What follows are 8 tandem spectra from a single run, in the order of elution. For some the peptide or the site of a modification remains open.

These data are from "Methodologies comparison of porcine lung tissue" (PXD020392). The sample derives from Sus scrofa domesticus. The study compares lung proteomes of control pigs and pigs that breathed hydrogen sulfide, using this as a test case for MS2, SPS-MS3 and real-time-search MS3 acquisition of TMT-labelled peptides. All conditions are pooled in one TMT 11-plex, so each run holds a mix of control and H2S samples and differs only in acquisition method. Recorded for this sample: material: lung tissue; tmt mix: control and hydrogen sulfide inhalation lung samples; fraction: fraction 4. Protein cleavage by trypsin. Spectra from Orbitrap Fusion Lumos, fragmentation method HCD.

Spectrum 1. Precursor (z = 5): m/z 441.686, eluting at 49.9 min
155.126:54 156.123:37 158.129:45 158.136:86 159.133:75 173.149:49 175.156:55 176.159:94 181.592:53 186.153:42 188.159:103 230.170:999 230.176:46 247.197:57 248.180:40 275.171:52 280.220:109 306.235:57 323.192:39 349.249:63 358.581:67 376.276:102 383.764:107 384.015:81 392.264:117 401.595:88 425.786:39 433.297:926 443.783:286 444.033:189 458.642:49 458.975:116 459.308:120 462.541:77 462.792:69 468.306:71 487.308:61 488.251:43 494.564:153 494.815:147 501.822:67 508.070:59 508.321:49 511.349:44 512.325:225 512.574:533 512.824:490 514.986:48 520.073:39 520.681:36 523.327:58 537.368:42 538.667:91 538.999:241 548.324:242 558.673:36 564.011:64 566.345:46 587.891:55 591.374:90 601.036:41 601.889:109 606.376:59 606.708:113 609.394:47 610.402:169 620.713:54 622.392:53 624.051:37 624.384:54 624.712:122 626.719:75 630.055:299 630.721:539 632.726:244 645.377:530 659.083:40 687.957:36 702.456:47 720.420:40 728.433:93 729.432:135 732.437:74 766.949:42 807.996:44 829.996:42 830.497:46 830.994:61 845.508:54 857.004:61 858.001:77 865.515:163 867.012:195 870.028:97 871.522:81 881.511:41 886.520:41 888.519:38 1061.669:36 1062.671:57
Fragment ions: 376.28 y1, 433.30 y2, 548.32 y3, 645.38 y4, 323.19 y4^2, 501.82 y5^2, 566.35 y6^2, 537.37 b3^2, 358.58 b3^3, 601.89 b4^2, 401.60 b4^3, 520.68 b5^3, 591.37 b7^3, 230.17 tag ion
Best candidate: [TMT6plex]-K[TMT6plex]K[TMT6plex]EEK[TMT6plex]PN[Deamidated]GK[TMT6plex]
Confidence: 0.99

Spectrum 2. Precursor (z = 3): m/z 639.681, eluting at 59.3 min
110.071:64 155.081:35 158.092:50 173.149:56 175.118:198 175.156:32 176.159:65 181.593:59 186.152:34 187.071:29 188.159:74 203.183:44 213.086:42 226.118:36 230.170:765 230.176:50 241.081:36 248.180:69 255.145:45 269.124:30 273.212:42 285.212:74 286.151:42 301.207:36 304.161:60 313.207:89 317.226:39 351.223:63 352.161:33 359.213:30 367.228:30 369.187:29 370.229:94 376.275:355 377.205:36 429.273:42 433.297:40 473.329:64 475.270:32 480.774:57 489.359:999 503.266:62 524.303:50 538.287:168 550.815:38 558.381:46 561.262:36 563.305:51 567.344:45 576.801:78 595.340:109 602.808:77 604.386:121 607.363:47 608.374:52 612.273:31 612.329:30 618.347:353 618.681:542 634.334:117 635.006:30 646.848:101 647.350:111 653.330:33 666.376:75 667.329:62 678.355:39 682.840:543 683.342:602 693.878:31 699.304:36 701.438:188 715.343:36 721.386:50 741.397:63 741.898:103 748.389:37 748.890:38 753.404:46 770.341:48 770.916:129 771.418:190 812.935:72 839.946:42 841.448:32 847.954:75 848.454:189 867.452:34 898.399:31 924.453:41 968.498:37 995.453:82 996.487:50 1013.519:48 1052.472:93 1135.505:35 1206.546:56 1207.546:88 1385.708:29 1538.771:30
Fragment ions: 376.28 y1, 489.36 y2, 604.39 y3, 701.44 y4, 351.22 y4^2, 429.27 y5^2, 550.82 y8^2, 693.88 y12^2, 770.92 y14^2, 377.21 b1, 370.23 b2-CH4SO, 524.30 b4-CH4SO, 595.34 b5-CH4SO, 666.38 b6-CH4SO, 753.40 b7-CH4SO, 867.45 b9-CH4SO, 996.49 b10-CH4SO, 618.35 parent-CH4SO^3, 226.12 internal PGA, 369.19 internal RPN[Deamidated], 230.17 tag ion, 618.68 parent-CH4SO^3 M+1, 771.42 y14^2 M+1
Best candidate: [TMT6plex]-M[Oxidation]GPGAASGGERPN[Deamidated]LK[TMT6plex]
Confidence: 0.98

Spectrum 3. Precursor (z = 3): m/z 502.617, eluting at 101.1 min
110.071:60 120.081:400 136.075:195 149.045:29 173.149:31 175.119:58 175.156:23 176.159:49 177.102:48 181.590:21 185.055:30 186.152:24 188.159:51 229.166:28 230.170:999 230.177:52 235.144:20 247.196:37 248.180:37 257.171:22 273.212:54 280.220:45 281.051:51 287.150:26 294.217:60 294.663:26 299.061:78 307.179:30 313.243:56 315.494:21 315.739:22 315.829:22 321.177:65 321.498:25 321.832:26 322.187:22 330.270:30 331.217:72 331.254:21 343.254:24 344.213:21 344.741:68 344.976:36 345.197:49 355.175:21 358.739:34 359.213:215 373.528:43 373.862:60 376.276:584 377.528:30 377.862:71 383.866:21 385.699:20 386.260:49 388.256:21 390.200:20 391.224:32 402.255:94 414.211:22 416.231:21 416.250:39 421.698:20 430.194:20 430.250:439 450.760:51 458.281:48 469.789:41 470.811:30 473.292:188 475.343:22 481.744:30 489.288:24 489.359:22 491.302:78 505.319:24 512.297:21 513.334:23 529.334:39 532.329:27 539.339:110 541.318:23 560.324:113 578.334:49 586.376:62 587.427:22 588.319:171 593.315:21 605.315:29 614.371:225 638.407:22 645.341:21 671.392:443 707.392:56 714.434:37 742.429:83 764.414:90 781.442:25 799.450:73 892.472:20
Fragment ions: none made
Best candidate: unidentified

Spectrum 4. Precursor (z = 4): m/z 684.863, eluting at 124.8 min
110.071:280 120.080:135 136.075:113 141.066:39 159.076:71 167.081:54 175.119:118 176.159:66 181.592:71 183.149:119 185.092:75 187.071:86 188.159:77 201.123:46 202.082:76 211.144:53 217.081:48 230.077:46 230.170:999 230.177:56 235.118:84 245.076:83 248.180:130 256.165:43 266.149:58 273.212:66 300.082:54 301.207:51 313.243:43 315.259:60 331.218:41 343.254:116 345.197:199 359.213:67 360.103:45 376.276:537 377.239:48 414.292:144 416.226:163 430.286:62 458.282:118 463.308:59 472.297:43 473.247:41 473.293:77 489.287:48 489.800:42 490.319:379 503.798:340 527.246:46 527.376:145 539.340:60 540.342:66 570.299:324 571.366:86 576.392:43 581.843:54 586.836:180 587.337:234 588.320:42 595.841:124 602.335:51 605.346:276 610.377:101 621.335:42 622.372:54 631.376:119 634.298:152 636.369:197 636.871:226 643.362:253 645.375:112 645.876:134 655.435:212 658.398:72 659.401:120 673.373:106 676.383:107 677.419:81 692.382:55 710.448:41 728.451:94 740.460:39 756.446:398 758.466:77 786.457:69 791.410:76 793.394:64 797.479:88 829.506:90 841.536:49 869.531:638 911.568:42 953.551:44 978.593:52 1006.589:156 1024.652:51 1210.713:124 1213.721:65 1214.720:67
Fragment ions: 376.28 y1, 490.32 y2, 605.35 y3, 676.38 y4, 791.41 y5, 359.21 b1, 472.30 b2, 643.36 b4, 756.45 b5, 869.53 b6, 1006.59 b7, 503.80 b7^2, 595.84 b9^2, 645.38 b10^2, 473.29 y2-NH3, 587.34 y3-H2O, 588.32 y3-NH3, 586.84 b9-H2O^2, 636.37 b10-H2O^2, 331.22 a1, 728.45 a5, 841.54 a6, 978.59 a7, 360.10 internal DED, 527.25 internal PISND, 110.07 imm. H, 230.17 tag ion, 636.87 b10-H2O^2 M+1, 645.88 b10^2 M+1
Best candidate: [TMT6plex]-EIGNLLHPSVPISNDEDADNK[TMT6plex] with an M+1 precursor
Confidence: 0.99

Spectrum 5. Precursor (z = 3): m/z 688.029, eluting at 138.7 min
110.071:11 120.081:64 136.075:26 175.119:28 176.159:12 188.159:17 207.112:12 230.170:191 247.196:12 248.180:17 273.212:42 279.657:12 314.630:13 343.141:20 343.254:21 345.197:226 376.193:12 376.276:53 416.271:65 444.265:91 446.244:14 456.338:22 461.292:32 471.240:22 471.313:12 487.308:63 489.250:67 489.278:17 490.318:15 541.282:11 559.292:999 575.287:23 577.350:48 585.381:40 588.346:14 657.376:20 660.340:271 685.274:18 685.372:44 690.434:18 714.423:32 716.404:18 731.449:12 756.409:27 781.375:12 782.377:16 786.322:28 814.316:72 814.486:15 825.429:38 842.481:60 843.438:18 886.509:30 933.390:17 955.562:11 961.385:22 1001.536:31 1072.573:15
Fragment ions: 175.12 y1, 376.19 y4, 489.28 y5, 588.35 y6, 716.40 y7, 886.51 y9, 1001.54 y10, 1072.57 y11, 345.20 b1, 489.25 b3, 685.37 b5, 756.41 b6, 843.44 b7, 471.24 b3-H2O, 825.43 b7-H2O, 657.38 a5, 120.08 imm. F, 230.17 tag ion
Best candidate: [TMT6plex]-DGSPVASFAN[Deamidated]GIQVLSGGR
Confidence: 0.90

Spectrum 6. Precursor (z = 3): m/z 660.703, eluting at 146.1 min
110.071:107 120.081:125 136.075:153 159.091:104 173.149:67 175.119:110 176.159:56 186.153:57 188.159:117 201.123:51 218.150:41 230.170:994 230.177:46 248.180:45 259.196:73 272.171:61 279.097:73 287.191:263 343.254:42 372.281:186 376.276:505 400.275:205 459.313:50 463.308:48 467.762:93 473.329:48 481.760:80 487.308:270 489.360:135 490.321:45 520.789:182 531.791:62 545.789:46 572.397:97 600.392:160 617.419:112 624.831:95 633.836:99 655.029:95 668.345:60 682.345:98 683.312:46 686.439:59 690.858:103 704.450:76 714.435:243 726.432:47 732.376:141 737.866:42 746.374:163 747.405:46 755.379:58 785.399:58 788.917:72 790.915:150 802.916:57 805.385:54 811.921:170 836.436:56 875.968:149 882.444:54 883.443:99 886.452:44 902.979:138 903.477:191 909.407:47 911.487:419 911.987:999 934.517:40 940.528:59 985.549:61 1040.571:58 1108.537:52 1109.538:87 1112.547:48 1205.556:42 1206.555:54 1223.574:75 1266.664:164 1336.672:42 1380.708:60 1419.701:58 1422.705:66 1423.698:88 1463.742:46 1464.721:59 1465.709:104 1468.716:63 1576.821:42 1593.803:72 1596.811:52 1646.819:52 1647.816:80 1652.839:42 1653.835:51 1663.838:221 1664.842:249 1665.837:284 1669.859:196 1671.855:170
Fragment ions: none made
Best candidate: none found

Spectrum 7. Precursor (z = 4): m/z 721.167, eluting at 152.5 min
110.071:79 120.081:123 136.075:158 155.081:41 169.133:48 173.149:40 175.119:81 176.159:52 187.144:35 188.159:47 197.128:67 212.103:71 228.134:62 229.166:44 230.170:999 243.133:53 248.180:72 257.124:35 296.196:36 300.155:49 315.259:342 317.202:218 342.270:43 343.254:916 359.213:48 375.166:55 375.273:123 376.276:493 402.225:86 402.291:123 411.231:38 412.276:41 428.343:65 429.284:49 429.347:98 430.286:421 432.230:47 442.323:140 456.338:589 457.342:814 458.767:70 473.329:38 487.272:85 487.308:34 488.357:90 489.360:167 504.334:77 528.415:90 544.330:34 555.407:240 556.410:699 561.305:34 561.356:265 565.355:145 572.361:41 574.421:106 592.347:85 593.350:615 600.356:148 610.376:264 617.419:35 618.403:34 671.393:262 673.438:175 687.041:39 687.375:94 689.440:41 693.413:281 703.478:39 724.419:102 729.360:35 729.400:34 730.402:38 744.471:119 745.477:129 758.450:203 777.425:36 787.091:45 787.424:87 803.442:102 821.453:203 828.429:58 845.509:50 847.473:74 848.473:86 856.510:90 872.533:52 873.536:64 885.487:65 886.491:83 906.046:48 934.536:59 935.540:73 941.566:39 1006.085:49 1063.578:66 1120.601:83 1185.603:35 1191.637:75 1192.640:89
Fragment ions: 376.28 y1, 504.33 y2, 561.36 y3, 724.42 y4, 359.21 b1, 487.27 b3, 600.36 b4, 671.39 b5, 758.45 b10^2, 856.51 b12^2, 906.05 b13^2, 941.57 b14^2, 1006.09 b15^2, 487.31 y2-NH3, 544.33 y3-NH3, 572.36 a4, 120.08 imm. F, 136.08 imm. Y, 230.17 tag ion
Best candidate: [TMT6plex]-EAGLAPYNLK[TMT6plex]PVVAEFYGQK[TMT6plex]
Confidence: 0.99

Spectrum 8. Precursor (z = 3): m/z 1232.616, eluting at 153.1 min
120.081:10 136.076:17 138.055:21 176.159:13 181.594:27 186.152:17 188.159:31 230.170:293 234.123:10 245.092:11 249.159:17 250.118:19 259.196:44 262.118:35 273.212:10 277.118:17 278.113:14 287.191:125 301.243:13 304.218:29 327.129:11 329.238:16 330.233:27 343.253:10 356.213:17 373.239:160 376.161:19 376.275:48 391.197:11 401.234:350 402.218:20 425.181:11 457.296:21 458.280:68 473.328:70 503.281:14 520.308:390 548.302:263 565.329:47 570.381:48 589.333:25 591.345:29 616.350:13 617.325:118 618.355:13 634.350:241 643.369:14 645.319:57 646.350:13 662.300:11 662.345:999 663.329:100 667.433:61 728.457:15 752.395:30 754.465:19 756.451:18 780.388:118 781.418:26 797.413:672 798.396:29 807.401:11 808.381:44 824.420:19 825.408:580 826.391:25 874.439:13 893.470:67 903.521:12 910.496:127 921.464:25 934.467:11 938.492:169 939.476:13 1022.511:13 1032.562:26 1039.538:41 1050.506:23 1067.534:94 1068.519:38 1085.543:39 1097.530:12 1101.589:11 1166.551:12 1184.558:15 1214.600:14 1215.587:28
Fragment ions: 376.28 y1, 473.33 y2, 570.38 y3, 667.43 y4, 754.47 y5, 329.24 b1, 457.30 b2, 617.33 b3, 780.39 b4, 934.47 b6, 1097.53 b7, 1184.56 b8, 662.35 y10-H2O^2, 1166.55 b8-H2O, 301.24 a1, 589.33 a3, 752.40 a4, 327.13 internal PDN, 136.08 imm. Y, 230.17 tag ion
Best candidate: [TMT6plex]-VQC[Carbamidomethyl]YPGYSLPDNQDTLLC[Carbamidomethyl]TENGWSPPPK[TMT6plex] with an M+1 precursor
Confidence: 0.65
Lower-ranked matches: [TMT6plex]-VQC[Carbamidomethyl]YPGYSLPDNQDTLLC[Carbamidomethyl]TEN[Deamidated]GWSPPPK[TMT6plex] (0.20); something unlisted (0.15)
A deamidated peptide is hard to tell from a heavier isotope of the unmodified one.